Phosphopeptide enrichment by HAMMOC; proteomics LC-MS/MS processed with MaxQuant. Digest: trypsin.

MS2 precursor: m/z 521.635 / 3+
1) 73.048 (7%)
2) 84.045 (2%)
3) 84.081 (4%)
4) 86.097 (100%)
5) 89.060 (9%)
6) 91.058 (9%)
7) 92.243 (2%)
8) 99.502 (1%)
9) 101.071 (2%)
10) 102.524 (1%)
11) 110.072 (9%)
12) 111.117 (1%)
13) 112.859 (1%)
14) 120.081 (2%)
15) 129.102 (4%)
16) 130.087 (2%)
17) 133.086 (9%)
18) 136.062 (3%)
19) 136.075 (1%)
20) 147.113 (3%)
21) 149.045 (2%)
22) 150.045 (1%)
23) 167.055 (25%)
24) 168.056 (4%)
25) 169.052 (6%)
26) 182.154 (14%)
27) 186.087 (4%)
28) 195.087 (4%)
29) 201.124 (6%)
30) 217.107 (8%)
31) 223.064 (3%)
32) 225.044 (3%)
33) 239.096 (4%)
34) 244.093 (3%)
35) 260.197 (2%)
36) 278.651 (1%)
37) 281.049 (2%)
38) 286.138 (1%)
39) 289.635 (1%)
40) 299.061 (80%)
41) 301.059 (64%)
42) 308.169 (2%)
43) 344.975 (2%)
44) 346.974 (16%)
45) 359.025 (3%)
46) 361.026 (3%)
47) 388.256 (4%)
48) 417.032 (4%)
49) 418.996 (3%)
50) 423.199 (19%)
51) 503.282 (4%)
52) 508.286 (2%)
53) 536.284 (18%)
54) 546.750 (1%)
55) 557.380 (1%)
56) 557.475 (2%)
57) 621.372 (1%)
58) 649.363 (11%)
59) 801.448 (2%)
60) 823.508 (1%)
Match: HGLDILIGQIDGALK (confidence 0.99)
Formula: C70H119N19O21; Cleavages seen: 10 of 14; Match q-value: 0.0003; Order not shown by the fragments: H1-G2, G8-I10, G12-A13
Peak annotations: imm Q-NH3 84.045, imm K-NH3 84.081, imm L/I 86.097, imm Q 101.071, imm H 110.072, y1-H2O 129.102, y1-NH3 130.087, y1 147.113, b2 195.087, internal DGA 244.093, y2 260.197, internal GLD 286.138, b3 308.169, y4 388.256, b4 423.199, y5 503.282, a5 508.286, b5 536.284, a6 621.372, b6 649.363, y8 801.448